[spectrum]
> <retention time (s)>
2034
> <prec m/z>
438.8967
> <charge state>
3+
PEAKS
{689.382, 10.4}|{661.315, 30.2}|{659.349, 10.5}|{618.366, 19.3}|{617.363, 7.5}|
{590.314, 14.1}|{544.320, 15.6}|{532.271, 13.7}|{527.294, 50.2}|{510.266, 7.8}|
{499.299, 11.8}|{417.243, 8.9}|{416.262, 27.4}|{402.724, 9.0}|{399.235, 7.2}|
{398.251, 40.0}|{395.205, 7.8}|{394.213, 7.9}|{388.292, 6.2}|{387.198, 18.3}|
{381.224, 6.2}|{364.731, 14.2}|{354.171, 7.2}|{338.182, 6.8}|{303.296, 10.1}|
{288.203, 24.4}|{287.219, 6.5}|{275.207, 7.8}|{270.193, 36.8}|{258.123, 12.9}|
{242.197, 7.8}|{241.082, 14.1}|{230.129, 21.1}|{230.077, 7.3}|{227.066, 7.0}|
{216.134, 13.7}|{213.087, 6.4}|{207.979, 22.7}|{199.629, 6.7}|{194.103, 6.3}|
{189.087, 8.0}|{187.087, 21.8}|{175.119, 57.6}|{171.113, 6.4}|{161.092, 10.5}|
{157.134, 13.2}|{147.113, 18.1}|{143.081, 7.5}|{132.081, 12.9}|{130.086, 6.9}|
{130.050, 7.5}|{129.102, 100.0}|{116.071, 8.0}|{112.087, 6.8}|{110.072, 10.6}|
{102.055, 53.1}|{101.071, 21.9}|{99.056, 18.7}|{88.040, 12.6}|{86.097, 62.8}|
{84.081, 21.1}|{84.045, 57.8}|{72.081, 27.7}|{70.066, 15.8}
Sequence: RLQEEDQQLR
Probability: 99%
Modified residues: none
Molecular formula: C53H91N19O20
Theoretical neutral mass: 1313.6688 Da
Mass error: -0.4 ppm
Share of listed intensity explained: 45%
Backbone bonds with an ion: 8 of 9
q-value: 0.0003
Protein: Growth factor receptor-bound protein 10 (Grb10, Q60760)
Order taken from the database: R1-L2
What each peak is:
y1	175.119
y2	288.203
y3	416.262
y4	544.320
y5	659.349
b2	270.193
b3	398.251
b3^2	199.629
b4	527.294
y3-17	399.235
b3-17	381.224
b4-17	510.266
a2	242.197
a4	499.299
immonium E-18	84.045
immonium L/I	86.097
immonium D	88.040
immonium Q	101.071
immonium E	102.055
immonium R-17	112.087

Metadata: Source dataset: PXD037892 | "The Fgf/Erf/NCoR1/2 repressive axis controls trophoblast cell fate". Source species: Mus musculus. Sample conditions: strain: TSGFP trophoblast stem cell line; material: trophoblast stem cells; genotype: Tbl1x-3xFlag overexpression; treatment: PD0325901; dose: 3 µM; extract: anti-FLAG co-immunoprecipitation of nuclear extract, on-bead digest; method: Q Exactive HF. Enzymatic digestion was performed using trypsin. Fragmentation: HCD.